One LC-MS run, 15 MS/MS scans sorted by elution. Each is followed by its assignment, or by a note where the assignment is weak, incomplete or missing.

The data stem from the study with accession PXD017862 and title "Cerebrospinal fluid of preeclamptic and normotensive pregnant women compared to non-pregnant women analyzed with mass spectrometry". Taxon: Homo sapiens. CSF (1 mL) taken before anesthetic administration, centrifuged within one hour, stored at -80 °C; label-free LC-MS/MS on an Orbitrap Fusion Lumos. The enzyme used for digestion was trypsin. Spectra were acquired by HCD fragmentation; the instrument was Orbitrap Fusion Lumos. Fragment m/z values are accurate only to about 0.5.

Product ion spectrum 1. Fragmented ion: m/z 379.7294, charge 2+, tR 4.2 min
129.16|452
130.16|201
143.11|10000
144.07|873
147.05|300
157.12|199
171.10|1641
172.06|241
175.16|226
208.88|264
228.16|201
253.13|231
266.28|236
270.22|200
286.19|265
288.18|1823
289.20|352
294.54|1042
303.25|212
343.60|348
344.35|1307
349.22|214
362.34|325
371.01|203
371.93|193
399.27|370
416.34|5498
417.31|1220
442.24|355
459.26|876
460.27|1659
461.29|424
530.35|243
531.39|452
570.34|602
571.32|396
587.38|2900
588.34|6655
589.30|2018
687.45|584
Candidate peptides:
* AVGN[Deamidated]LRK (confidence 99%)
Precursor error: -0.5 ppm
Protein match: Serotransferrin (TF, P02787)
Residues: 677-683
Order not shown by the fragments: none
Peak labels:
129.16  y1-H2O
143.11  a2
147.05  y1
171.10  b2
228.16  b3
266.28  y4(2+)
286.19  y2-NH3
303.25  y2
344.35  y6(2+)
399.27  y3-NH3
416.34  y3
417.31  y3 M+1
531.39  y4
570.34  y5-H2O
588.34  y5
589.30  y5 M+1
687.45  y6

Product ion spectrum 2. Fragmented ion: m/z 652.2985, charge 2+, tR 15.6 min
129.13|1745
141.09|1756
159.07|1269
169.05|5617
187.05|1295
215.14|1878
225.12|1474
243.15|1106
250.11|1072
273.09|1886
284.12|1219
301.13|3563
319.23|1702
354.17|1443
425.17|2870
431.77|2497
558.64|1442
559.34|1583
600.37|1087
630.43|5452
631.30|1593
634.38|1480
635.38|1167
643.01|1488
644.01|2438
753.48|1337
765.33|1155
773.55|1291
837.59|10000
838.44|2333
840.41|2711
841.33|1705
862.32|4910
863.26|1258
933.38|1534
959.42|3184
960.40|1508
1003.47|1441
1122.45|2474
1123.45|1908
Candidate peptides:
* DANYGELQEHK (confidence 80%)
Peak labels:
129.13  y1-H2O
159.07  a2
169.05  b2-H2O
187.05  b2
273.09  a3
284.12  y2 or b3-NH3
301.13  b3
559.34  y9(2+)
765.33  y6-H2O
840.41  y7
841.33  y7 M+1
1003.47  y8

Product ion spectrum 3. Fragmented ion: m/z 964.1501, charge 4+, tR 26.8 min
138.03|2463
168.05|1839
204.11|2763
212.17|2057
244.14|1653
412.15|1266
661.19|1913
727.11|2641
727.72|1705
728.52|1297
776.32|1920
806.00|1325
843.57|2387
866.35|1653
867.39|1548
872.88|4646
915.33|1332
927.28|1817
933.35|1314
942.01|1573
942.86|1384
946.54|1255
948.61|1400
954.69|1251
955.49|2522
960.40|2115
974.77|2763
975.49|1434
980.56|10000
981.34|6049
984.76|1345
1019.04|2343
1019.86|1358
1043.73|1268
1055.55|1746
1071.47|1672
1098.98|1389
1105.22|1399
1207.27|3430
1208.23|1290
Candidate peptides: unassigned

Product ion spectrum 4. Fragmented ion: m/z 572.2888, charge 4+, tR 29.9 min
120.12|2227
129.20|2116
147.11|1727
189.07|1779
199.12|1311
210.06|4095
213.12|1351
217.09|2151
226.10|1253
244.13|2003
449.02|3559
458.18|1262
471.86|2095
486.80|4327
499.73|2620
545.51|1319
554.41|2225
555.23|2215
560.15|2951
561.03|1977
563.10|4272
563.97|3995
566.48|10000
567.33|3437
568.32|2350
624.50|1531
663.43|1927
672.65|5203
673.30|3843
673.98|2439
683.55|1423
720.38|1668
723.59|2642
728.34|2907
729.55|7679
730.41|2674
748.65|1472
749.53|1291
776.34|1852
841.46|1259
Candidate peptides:
* ERPPTFLTPEGNASN[Deamidated]KEELR (confidence 30%)
* ERPPTFLTPEGN[Deamidated]ASNKEELR (confidence 25%)
Peak labels (best match):
120.12  immonium F
449.02  y12(3+)
471.86  b8(2+)
560.15  y10(2+)
624.50  y11(2+)
672.65  y12(2+)
723.59  y13(2+)
728.34  b6
841.46  b7

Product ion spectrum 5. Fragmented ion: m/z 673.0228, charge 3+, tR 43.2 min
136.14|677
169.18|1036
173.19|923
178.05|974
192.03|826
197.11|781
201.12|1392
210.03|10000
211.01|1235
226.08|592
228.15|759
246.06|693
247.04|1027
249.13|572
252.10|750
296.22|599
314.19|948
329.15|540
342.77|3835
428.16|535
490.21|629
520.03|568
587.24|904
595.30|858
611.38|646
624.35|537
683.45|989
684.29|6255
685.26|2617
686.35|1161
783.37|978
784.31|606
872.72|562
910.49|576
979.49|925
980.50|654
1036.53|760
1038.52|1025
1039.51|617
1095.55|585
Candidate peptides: unknown

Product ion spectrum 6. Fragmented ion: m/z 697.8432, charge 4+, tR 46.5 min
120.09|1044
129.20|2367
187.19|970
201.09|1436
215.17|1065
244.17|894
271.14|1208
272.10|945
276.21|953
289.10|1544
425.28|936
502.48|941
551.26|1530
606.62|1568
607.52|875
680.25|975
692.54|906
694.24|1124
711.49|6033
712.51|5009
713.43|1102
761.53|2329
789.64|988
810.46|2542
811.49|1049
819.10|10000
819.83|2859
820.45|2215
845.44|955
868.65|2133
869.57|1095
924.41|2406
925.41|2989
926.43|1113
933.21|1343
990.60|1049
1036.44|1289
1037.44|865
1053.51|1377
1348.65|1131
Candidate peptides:
* C[Carbamidomethyl]KPVNTFVHEPLVDVQN[Deamidated]VC[Carbamidomethyl]FQEK (confidence 40%)
* C[Carbamidomethyl]KPVNTFVHEPLVDVQ[Deamidated]NVC[Carbamidomethyl]FQEK (confidence 40%)
Peak labels (best match):
120.09  immonium F
129.20  y1-H2O
271.14  b2-H2O
276.21  y2
289.10  b2
551.26  y4
694.24  y5-NH3
711.49  y5
761.53  b13(2+)
810.46  y6
811.49  y6 M+1
819.10  b14(2+)
868.65  b15(2+)
925.41  y7
926.43  y7 M+1
1053.51  y8
1348.65  y11-H2O

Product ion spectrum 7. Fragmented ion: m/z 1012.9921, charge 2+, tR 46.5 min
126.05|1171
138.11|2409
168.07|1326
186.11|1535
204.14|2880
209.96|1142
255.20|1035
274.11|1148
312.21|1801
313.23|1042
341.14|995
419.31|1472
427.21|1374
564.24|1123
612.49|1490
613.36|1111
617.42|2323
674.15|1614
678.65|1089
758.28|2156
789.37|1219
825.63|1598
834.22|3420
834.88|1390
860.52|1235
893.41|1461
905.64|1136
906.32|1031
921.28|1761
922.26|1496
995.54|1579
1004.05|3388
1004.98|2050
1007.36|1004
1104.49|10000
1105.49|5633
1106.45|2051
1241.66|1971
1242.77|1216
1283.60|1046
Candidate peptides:
* VN[Deamidated]GSPVDNHPFAGDVVFPR (confidence 80%)
* VNGSPVDN[Deamidated]HPFAGDVVFPR (confidence 15%)
Protein match: Neural cell adhesion molecule L1-like protein (CHL1, O00533)
Residues: 366-384
Peak labels (best match):
255.20  y2-NH3 or b3-NH3
341.14  b4-H2O
419.31  y3
612.49  y11-H2O(2+)
617.42  y5
678.65  y12(2+)
789.37  y7
834.22  y15(2+)
860.52  y8
893.41  a9
906.32  y17(2+)
1004.05  precursor-H2O(2+)
1104.49  y10
1105.49  y10 M+1
1241.66  y11
1242.77  y11 M+1

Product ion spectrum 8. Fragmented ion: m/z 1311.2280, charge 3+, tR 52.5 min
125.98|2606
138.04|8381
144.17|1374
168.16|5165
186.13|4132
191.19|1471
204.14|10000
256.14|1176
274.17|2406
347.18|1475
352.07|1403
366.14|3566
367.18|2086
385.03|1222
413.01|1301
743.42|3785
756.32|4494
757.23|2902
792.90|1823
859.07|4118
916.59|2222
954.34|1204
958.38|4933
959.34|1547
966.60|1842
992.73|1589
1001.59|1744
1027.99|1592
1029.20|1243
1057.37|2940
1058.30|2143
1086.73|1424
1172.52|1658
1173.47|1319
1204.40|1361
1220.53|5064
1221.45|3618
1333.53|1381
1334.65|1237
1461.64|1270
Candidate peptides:
* SMQPGSDQNHFC[Carbamidomethyl]QPTDVAVDPGTGAIYVSDGYC[Carbamidomethyl]NSR picked at isotope +1 (confidence 65%)
* SMQPGSDQNHFC[Carbamidomethyl]Q[Deamidated]PTDVAVDPGTGAIYVSDGYC[Carbamidomethyl]NSR (confidence 5%)
* SMQPGSDQ[Deamidated]NHFC[Carbamidomethyl]QPTDVAVDPGTGAIYVSDGYC[Carbamidomethyl]NSR (confidence 5%)
* SMQPGSDQN[Deamidated]HFC[Carbamidomethyl]QPTDVAVDPGTGAIYVSDGYC[Carbamidomethyl]NSR (confidence 5%)
Protein match: Peptidyl-glycine alpha-amidating monooxygenase (PAM, P19021)
Residues: 620-655
Peak labels (best match):
191.19  a2
347.18  b3
756.32  y6
916.59  y17(2+)
958.38  y8
959.34  y8 M+1
992.73  y19-H2O(2+) or b18-NH3(2+)
1001.59  y19(2+)
1057.37  y9
1058.30  y9 M+1
1220.53  y10
1221.45  y10 M+1
1333.53  y11
1334.65  y11 M+1
1461.64  y13

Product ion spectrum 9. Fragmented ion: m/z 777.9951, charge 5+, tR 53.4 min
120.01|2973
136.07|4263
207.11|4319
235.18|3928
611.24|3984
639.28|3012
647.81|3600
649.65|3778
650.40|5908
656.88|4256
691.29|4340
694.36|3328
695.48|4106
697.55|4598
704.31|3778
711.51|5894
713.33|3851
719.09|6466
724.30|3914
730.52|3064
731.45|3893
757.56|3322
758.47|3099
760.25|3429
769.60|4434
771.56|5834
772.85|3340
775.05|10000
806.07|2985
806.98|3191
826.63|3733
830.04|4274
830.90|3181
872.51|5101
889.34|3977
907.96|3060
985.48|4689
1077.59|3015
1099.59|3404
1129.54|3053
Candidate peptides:
* SFVHLEPMSHELPC[Carbamidomethyl]GHTQTVQAHYILNGGTLLGLK picked at isotope +1 (confidence 25%)
* SFVHLEPMSHELPC[Carbamidomethyl]GHTQ[Deamidated]TVQAHYILNGGTLLGLK (confidence 25%)
* SFVHLEPMSHELPC[Carbamidomethyl]GHTQTVQ[Deamidated]AHYILNGGTLLGLK (confidence 25%)
Peak labels (best match):
120.01  immonium F
136.07  immonium Y
207.11  a2
235.18  b2
647.81  b11(2+)
704.31  b12(2+)
713.33  b6
730.52  b19(3+)
806.07  b21(3+)
830.04  b22(3+)
872.51  y9
985.48  y10

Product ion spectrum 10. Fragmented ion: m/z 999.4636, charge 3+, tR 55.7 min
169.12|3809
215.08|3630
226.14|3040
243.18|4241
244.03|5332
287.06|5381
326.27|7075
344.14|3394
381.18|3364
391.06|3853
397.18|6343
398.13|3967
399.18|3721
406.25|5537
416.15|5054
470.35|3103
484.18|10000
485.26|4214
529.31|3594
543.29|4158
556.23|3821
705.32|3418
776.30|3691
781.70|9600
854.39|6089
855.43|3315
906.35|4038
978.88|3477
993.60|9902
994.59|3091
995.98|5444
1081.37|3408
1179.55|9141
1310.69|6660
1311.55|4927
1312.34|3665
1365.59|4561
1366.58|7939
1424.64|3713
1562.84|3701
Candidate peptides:
* N[Deamidated]GNELSDFQTNVDPVGESVSYSIHSTAK (confidence 75%)
* NGN[Deamidated]ELSDFQTNVDPVGESVSYSIHSTAK (confidence 15%)
Protein match: Tyrosine-protein phosphatase non-receptor type substrate 1 (SIRPA, P78324)
Residues: 187-214
Peak labels (best match):
287.06  b3
406.25  y4
416.15  b4
529.31  b5
543.29  y5
781.70  y15(2+)
906.35  y8
995.98  y19(2+)
1179.55  y11
1365.59  y13

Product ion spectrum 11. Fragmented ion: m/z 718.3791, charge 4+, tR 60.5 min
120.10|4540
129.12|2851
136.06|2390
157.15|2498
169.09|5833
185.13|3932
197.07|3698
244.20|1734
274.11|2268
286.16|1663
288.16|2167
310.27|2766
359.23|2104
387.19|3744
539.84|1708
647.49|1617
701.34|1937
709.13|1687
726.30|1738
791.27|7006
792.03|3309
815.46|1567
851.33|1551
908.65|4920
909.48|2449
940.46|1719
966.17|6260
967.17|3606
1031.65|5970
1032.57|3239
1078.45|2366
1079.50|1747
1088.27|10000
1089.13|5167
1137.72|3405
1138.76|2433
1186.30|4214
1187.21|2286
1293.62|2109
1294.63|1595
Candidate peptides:
* IACVLPVLMDGIQSHPQKPFYTVGEK (confidence 90%)
Precursor error: +0.1 ppm
Protein match: Complement component C7 (C7, P10643)
Residues: 629-654
Order not shown by the fragments: I1-A2, V7-L8, M9-D10, G11-H15, P16-K26
Peak labels:
120.10  immonium F
129.12  y1-H2O
136.06  immonium Y
157.15  a2
185.13  b2
288.16  b3
359.23  a4
387.19  b4
647.49  y11(2+)
791.27  y21(3+)
908.65  y16(2+)
940.46  y8 or b9
966.17  y17(2+) or b18(2+)
1031.65  y18(2+)
1088.27  y19(2+) or b20(2+)
1137.72  y20(2+)
1186.30  y21(2+)
1293.62  y11
1294.63  y11 M+1

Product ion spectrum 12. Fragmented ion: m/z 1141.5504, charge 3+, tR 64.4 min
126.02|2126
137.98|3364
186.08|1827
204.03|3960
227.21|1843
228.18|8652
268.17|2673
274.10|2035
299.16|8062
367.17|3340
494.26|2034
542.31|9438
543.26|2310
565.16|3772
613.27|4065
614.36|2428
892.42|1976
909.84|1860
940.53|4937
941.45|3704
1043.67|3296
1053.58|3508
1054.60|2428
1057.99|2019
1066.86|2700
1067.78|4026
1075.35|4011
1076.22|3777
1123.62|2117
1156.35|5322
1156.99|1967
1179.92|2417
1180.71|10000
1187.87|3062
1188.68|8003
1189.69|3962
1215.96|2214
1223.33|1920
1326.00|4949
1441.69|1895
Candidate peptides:
* VQALNDM[Oxidation]GFAPEPAVVMGHSGEDLPMVAPGNVR picked at isotope +1 (confidence 80%)
Peak labels:
228.18  b2
274.10  y2
299.16  b3
542.31  y5
543.26  y5 M+1
613.27  y6
940.53  y9
941.45  y9 M+1
1053.58  y10
1054.60  y10 M+1
1057.99  y21-H2O(2+)
1066.86  y21(2+)
1179.92  y23(2+)
1215.96  y24(2+)
1441.69  y14

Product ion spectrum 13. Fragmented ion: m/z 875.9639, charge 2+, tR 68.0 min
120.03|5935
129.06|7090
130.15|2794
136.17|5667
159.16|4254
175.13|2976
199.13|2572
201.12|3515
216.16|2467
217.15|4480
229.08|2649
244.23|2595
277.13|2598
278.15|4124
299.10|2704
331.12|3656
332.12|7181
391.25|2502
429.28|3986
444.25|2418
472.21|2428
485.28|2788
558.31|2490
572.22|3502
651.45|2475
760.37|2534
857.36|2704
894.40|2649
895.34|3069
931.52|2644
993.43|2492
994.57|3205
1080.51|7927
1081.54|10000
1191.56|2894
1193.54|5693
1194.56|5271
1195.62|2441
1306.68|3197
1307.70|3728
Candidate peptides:
* SQDILLSVEN[Deamidated]TVIYR (confidence 40%)
* SQ[Deamidated]DILLSVENTVIYR (confidence 30%)
Peak labels (best match):
136.17  immonium Y
175.13  y1
199.13  b2-NH3
216.16  b2
331.12  b3
444.25  b4
651.45  y5
895.34  y7
994.57  y8
1081.54  y9
1307.70  y11

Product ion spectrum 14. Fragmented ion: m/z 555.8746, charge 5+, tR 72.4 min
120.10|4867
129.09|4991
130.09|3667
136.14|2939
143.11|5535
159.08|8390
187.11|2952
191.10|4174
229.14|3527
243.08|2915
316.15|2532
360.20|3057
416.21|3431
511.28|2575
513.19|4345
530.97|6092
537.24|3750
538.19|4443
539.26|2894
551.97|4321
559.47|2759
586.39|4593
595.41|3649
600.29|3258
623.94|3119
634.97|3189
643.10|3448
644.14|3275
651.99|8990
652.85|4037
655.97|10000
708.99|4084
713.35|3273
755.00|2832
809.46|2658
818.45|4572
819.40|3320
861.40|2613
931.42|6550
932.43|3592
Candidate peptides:
* SMGGKEDLIWELLNQAQ[Deamidated]EHFGKDK picked at isotope +1 (confidence 55%)
* SMGGKEDLIWELLNQ[Deamidated]AQEHFGKDK picked at isotope +1 (confidence 20%)
* SMGGKEDLIWELLNQ[Deamidated]AQ[Deamidated]EHFGKDK (confidence 5%)
Peak labels (best match):
120.10  immonium F
129.09  y1-H2O
159.08  immonium W
191.10  a2
530.97  y9(2+)
559.47  b10(2+)
623.94  b11(2+)
651.99  y11(2+)
818.45  b8
931.42  b9
932.43  b9 M+1

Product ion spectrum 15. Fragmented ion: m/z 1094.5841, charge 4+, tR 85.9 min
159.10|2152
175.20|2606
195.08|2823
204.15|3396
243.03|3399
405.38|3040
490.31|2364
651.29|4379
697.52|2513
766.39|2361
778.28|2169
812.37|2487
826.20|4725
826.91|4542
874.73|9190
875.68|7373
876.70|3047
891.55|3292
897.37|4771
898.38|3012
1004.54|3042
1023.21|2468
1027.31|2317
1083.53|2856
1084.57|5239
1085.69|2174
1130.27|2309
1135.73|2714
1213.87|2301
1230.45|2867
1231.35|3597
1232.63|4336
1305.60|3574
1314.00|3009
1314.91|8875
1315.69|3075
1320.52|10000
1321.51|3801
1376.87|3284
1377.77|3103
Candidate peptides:
* EKLEPITLQSGQSLVLPC[Carbamidomethyl]RPPIGLPPPIIFWMDNSFQR picked at isotope +1 (confidence 15%)
* EKLEPITLQSGQSLVLPC[Carbamidomethyl]R[Deamidated]PPIGLPPPIIFWMDNSFQR (confidence 15%)
Peak labels (best match):
159.10  immonium W
175.20  y1
651.29  y5
697.52  b13-H2O(2+)
766.39  y6
812.37  b15(2+)
826.20  y13(2+)
897.37  y7
898.38  y7 M+1
1083.53  y8
1230.45  y9
1314.00  b24(2+)